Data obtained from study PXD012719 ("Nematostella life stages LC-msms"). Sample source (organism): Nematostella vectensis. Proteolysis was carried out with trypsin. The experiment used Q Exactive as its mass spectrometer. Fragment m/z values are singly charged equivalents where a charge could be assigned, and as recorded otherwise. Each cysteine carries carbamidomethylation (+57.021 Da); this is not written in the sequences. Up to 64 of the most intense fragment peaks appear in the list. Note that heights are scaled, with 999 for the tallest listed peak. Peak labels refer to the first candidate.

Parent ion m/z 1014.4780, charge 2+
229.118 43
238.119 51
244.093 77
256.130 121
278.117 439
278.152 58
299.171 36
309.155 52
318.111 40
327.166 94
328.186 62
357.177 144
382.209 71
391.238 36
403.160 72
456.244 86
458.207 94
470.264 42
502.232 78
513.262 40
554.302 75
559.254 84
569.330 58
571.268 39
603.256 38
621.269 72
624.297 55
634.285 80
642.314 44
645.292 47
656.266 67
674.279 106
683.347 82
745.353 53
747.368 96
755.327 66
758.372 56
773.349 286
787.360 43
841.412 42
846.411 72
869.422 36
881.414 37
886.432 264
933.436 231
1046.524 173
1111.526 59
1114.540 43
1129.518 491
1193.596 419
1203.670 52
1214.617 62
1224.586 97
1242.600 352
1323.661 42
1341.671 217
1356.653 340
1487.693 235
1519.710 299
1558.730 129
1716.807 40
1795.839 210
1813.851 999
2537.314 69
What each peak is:
- internal PGT-H2O, 238.119
- internal PGT, 256.130
- y2, 278.152
- internal PGTA, 327.166
- y3, 391.238
- internal PGTAM, 458.207
- y4, 554.302
- internal PGTAMY, 621.269
- y5, 683.347
- y6, 846.411
- y7, 933.436
- y8, 1046.524
- y9, 1193.596
- y10, 1356.653
- y11, 1487.693
- y12, 1558.730
- y14, 1716.807
- y15-H2O, 1795.839
- y15, 1813.851
Shortlist:
#1 DVPGTAMYFLSYEYLMK (confidence 99%)
Calculated monoisotopic mass: 2026.9420 Da
Error: -0.3 ppm
Matched intensity: 43%
Cleavages seen: 13 of 16
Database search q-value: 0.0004
Taxon: Nematostella vectensis
Observed mass: 2026.941 Da